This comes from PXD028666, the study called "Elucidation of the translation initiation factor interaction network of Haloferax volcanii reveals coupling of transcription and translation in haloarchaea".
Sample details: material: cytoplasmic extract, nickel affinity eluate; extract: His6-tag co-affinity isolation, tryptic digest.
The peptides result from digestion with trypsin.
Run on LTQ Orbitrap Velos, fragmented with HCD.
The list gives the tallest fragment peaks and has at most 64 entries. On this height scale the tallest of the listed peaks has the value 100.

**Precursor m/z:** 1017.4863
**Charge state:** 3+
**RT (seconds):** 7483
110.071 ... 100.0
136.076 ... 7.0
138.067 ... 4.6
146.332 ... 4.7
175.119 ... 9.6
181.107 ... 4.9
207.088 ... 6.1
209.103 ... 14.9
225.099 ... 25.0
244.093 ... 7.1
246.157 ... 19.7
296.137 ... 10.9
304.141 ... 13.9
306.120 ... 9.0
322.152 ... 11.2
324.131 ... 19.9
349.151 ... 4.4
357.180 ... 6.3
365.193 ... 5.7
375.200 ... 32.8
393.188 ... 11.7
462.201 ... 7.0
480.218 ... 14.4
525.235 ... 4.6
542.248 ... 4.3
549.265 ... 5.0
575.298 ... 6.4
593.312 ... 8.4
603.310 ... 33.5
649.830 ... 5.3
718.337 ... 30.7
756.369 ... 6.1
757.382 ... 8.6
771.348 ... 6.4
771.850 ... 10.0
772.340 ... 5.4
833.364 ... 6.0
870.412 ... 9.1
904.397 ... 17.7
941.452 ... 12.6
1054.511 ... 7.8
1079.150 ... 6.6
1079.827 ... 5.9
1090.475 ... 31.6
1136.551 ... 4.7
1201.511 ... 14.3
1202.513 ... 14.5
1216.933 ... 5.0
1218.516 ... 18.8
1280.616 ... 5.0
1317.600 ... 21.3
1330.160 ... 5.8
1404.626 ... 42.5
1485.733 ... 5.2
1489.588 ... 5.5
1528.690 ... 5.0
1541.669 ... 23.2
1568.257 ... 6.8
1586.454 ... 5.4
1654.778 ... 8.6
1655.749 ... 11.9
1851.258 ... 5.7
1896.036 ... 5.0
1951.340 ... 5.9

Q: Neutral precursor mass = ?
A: 3049.437 Da, where the mass equals 3 times (m/z − 1.00728).

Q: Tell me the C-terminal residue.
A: Arginine, R.

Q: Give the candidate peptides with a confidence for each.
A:
#1 PSHASLYNALQDVLHSVQGEADDLDEAR, firm

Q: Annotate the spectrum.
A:
m/z 110.071: H immonium
m/z 136.076: Y immonium
m/z 175.119: y1
m/z 181.107: internal HA-CO
m/z 207.088: internal SH-H2O
m/z 209.103: internal HA
m/z 225.099: internal SH
m/z 244.093: internal QD
m/z 246.157: y2
m/z 296.137: internal SHA
m/z 304.141: b3-H2O
m/z 322.152: b3
m/z 349.151: internal YNA
m/z 357.180: internal LQD
m/z 365.193: a4
m/z 375.200: y3
m/z 393.188: b4
m/z 480.218: b5
m/z 575.298: b6-H2O
m/z 593.312: b6
m/z 603.310: y5
m/z 718.337: y6
m/z 756.369: b7
m/z 771.348: y14²⁺
m/z 771.850: y14²⁺ isotope
m/z 833.364: y7
m/z 870.412: b8
m/z 904.397: y8
m/z 941.452: b9
m/z 1090.475: y10
m/z 1201.511: y11-NH3
m/z 1202.513: y11-NH3 isotope
m/z 1218.516: y11
m/z 1317.600: y12
m/z 1404.626: y13
m/z 1541.669: y14
m/z 1654.778: y15

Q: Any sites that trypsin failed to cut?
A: Zero.

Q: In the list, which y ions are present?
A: y1, y2, y3, y5, y6, y7, y8, y10, y11, y12, y13, y14 and y15.